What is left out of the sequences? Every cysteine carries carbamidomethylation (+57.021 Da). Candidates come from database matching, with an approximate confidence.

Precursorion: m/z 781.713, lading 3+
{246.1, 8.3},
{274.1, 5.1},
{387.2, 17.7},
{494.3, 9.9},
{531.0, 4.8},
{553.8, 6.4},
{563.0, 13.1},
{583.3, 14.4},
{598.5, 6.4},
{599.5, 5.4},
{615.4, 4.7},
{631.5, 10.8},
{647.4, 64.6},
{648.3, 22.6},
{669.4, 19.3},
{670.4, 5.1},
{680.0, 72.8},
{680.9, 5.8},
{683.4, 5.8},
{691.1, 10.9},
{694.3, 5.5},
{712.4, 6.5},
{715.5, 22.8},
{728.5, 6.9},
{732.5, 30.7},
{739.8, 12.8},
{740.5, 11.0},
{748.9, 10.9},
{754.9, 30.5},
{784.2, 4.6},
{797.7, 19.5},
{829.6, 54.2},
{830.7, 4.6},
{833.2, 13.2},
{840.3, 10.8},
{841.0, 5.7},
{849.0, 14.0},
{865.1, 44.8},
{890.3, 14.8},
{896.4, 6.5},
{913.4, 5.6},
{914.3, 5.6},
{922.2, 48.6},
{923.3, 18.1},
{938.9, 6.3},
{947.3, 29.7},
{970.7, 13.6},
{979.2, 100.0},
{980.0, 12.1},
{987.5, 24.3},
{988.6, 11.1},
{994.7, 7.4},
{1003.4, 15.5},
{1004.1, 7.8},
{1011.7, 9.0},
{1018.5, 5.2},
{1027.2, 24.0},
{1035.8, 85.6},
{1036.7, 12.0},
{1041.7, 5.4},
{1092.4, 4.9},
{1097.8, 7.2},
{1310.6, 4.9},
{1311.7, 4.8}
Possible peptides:
* CLLNNADLAPHHPKDPVEM(ox)R - 99%
Calculated mass: 2342.1260 Da; Share of listed intensity explained: 65%; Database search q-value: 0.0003
Labelled peaks: 246.1: a2, 274.1: b2, 387.2: b3, 494.3: y8++, 563.0: y9++, 615.4: b5, 631.5: y10++, 647.4: y5, 648.3: y5 M+1, 680.0: y11++, 691.1: y18+++, 715.5: y12++, 728.5: y19+++, 829.6: y14++, 849.0: b15++, 865.1: y15++, 890.3: y7, 896.4: b8-H2O, 914.3: b8, 922.2: y16++, 947.3: b17++, 979.2: y17++, 987.5: y8, 988.6: y8 M+1, 1011.7: b18++, 1035.8: y18++, 1092.4: y19++

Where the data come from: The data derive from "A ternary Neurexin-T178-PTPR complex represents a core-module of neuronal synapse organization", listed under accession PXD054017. Species listed for the study: Mus musculus and Rattus norvegicus. Conditions of this sample: material: brain membrane fraction; treatment: affinity purification with anti-PTPRS; method: Orbitrap Elite, CID top10. Peptides were generated by digestion with trypsin. Fragmented using CID. Expect fragment mass errors of up to 0.5 m/z.